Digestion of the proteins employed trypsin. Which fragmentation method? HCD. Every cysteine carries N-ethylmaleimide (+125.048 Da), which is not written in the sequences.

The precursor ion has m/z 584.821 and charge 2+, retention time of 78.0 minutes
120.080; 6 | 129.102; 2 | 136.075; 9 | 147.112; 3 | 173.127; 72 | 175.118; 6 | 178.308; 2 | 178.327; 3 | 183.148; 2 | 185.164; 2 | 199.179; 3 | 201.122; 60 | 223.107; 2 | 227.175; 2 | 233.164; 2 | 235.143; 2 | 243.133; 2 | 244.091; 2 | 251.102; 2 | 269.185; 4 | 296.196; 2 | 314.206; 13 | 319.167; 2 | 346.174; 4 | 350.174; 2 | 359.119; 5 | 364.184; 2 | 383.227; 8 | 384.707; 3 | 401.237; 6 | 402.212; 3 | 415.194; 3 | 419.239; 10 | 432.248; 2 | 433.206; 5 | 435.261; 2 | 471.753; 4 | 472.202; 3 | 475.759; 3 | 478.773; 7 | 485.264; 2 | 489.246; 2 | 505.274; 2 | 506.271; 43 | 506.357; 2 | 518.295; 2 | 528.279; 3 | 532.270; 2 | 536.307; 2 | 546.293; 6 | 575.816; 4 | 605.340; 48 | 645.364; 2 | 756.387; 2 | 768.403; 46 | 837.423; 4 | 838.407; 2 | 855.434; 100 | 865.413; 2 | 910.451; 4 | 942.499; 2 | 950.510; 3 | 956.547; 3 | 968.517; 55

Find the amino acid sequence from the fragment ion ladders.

The precursor is at m/z 584.821, its charge is 2+, and its neutral mass is 1167.627 Da.

y series, C-terminal residue first, counted from water plus a proton (19.018):
y1 175.118: +156.100 = R
y3 419.239: +244.121 = a gap (could be F + P, or L/I + M, in either order)
y4 506.271: +87.032 = S
y5 605.340: +99.069 = V
y6 768.403: +163.063 = Y
y7 855.434: +87.031 = S
y8 968.517: +113.083 = L/I
Step from the last y ion to MH+: 200.12 = a gap (could be L/I + S, or T + V, in either order)

b fragments, read from the N-terminus, starting with one proton (1.007):
b2 201.122: +200.115 = a gap (could be L/I + S, or T + V, in either order)
b3 314.206: +113.084 = L/I
b4 401.237: +87.031 = S

Partial sequence: <200.115>LSYVS<244.121>R. Any L could be I.

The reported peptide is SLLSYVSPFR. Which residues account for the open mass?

200.115 = SL (calculated 200.116)
244.121 = PF (calculated 244.121)
Total: 1167.629 Da calculated, 1167.627 Da from the precursor.

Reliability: 99%
Matched peaks: F immonium 120.080, Y immonium 136.075, a2 173.127, y1 175.118, int. LL-CO 199.179, b2 201.122, int. SY-CO 223.107, int. LL 227.175, int. SY 251.102, b3-H2O 296.196, b3 314.206, int. LSY-H2O 346.174, int. LSY 364.184, b4-H2O 383.227, y6++ 384.707, b4 401.237, y3-NH3 402.212, y3 419.239, y8-H2O++ 475.759, y4-NH3 489.246, y4 506.271, b5-H2O 546.293, prec-H2O++ 575.816, y5 605.340, b6-H2O 645.364, y6 768.403, y7-H2O 837.423, y7-NH3 838.407, y7 855.434, y8-H2O 950.510, y8 968.517